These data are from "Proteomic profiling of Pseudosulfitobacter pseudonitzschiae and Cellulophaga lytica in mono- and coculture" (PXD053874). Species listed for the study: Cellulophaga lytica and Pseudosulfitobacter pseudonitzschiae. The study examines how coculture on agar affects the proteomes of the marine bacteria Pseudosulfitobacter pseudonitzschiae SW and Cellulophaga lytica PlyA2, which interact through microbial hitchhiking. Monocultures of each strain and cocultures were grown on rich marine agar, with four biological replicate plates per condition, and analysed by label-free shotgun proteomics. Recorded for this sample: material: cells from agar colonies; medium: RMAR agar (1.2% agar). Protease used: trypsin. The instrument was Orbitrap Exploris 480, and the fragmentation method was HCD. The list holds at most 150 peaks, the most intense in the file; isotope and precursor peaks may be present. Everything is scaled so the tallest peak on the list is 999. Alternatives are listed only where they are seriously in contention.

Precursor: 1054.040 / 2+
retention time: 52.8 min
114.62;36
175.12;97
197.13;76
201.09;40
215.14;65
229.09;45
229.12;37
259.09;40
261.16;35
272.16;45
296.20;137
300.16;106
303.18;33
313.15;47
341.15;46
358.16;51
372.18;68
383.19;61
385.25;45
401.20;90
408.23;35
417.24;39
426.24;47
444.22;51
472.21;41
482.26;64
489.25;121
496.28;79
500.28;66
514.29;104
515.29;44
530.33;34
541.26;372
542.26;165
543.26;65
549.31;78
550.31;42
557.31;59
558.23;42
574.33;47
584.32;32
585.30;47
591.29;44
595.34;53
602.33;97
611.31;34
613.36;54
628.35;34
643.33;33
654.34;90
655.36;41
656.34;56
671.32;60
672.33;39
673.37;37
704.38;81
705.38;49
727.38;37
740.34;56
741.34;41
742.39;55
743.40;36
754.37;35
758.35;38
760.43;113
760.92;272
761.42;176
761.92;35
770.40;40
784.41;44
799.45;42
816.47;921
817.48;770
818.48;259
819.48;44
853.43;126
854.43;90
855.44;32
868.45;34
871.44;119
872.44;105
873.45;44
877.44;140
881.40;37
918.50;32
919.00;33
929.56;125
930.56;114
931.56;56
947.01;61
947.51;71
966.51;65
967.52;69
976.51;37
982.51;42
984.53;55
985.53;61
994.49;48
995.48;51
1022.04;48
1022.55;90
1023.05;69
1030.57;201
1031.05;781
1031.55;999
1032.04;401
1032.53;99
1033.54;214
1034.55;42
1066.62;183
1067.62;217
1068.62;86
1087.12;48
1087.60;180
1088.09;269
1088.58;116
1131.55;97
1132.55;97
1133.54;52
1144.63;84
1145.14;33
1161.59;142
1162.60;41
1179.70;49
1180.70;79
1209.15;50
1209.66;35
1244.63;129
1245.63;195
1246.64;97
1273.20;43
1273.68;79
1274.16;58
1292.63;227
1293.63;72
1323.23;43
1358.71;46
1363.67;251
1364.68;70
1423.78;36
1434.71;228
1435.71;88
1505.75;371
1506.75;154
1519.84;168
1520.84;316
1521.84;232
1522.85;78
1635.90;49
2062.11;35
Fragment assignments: 1505.75 [y14], 1363.67 [y12], 1434.71 [y13], 1292.63 [y11], 1033.54 [y9], 1506.75 [y14 isotope], 1161.59 [y10], 877.44 [y7], 489.25 [b4], 175.12 [y1], 602.33 [b5], 1435.71 [y13 isotope], 1293.63 [y11 isotope], 1364.68 [y12 isotope], 656.34 [b6-NH3], 574.33 [a5], 585.30 [b5-NH3], 1034.55 [y9 isotope], 1162.60 [y10 isotope], 417.24 [y3], 727.38 [b7-NH3], 673.37 [b6], 976.51 [y8], 261.16 [b2], 530.33 [y4], 584.32 [b5-H2O]
Peptide candidates: {"LFNNIAAAMQGVSMEIIER": "99%"}
PTMs: none
Formula: C91H151N25O28S2
Backbone bonds with an ion: 13 of 18
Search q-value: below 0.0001
Species: Cellulophaga lytica
Measured neutral mass: 2106.065 Da
Likely also present: ITVAEVEELLPAGSLDPNEIHIPGIFVQR [z=3] - 215.14 [b2], 303.18 [y2], 385.25 [b4], 514.29 [b5], 549.31 [y4], 742.39 [b7], 816.47 [y7], 871.44 [b8], 929.56 [y8], 984.53 [b9], 1066.62 [y9], 1179.70 [y10], 1519.84 [y13], 1522.85 [b15]